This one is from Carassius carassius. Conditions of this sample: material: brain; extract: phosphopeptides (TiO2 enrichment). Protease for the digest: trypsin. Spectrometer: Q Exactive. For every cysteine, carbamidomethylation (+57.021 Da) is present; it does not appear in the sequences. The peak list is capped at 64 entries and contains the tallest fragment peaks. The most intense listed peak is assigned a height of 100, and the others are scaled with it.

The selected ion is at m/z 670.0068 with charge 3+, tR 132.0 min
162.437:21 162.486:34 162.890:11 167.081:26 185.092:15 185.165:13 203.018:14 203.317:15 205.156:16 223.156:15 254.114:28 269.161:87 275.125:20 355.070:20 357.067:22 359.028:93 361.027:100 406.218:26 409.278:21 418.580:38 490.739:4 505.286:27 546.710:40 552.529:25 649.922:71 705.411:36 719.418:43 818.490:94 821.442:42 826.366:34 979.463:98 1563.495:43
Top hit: S(+79.97)PSELFAQHIVTIVHHI (confidence 0.80); alternatively SPS(+79.97)ELFAQHIVTIVHHI (confidence 0.15)
These differ only in where the modification sits.
What each peak is, assuming the first:
167.081  b2-H3PO4
254.114  b3-H3PO4
269.161  y2
406.218  y3
505.286  y4
719.418  y6
818.490  y7
821.442  b15-H3PO4^2+
979.463  b9-H3PO4